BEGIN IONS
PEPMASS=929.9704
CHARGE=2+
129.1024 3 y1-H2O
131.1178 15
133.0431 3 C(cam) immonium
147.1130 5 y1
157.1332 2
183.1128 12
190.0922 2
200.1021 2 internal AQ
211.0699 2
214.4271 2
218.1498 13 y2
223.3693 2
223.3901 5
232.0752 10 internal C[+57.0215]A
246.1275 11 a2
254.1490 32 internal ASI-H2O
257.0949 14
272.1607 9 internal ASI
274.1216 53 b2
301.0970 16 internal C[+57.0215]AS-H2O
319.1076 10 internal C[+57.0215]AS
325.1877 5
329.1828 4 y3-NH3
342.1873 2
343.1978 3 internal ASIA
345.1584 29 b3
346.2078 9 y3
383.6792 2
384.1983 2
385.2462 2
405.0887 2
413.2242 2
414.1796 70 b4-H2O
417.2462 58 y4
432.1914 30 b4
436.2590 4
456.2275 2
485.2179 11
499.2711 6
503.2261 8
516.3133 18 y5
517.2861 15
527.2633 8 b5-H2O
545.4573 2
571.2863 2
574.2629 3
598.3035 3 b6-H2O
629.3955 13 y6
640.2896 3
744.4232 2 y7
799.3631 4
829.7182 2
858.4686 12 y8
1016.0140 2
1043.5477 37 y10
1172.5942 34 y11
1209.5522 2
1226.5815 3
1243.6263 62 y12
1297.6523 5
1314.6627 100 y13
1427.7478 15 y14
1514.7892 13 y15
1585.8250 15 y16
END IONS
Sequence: IC[+57.0215]ASIAAENANDLVAQAK, probability 99%
Calculated monoisotopic mass: 1857.9255 Da | Precursor mass error: +0.4 ppm | Intensity explained: 83% | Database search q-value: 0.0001 | Protein match: 3-dehydroquinate dehydratase (aroD, A0A060HHF2) | Observed mass: 1857.926 Da

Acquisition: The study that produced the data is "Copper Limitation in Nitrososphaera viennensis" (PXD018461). Sampled organism(s): Nitrososphaera viennensis EN76. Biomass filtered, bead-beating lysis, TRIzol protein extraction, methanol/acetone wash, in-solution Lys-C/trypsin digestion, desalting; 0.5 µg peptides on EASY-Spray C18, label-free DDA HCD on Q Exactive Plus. Sample details: strain: EN76; material: cells; treatment: copper limitation (TETA chelator); time: 13 days; extract: TRIzol protein extract. The proteins underwent trypsin digestion. The peptides were measured on Q Exactive Plus. The software merged each recognised isotope cluster into one peak at charge 1.